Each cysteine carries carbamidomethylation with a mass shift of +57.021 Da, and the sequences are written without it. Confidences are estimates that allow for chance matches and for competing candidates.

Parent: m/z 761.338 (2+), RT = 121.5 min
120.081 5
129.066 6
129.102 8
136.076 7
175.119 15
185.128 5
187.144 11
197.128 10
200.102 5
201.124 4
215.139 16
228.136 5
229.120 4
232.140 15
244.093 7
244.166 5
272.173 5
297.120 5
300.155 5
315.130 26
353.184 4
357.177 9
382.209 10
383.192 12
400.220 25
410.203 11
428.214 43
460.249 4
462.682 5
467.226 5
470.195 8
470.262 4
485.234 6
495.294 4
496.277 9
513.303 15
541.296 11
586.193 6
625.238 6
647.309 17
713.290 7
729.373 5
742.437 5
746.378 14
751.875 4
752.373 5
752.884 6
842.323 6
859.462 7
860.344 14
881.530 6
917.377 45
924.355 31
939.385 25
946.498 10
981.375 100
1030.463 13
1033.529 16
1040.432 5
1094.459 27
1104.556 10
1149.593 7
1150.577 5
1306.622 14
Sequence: AGADLIGPSDMM(+15.99)DGR
Probability correct: 0.50
Other candidates: AGADLIGPSDM(+15.99)MDGR 0.45
Precursor neutral mass: 1520.661 Da
Fragment annotation under the best match: 129.066 is b2, 175.119 is y1, 200.102 is b3, 232.140 is y2, 244.093 is int GAD, 297.120 is b4-H2O, 300.155 is int ADL, 315.130 is b4, 357.177 is int GADL, 400.220 is a5, 410.203 is b5-H2O, 428.214 is b5, 462.682 is y8²⁺, 513.303 is a6, 541.296 is b6, 625.238 is y5, 917.377 is y9-CH4SO, 924.355 is y8, 981.375 is y9, 1030.463 is y10-CH4SO, 1094.459 is y10

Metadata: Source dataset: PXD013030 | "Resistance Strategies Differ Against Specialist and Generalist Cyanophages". Sample details: organism: Synechococcus; treatment: cyanophage infection. Digest: trypsin. Spectra were acquired by HCD fragmentation; the instrument was Q Exactive.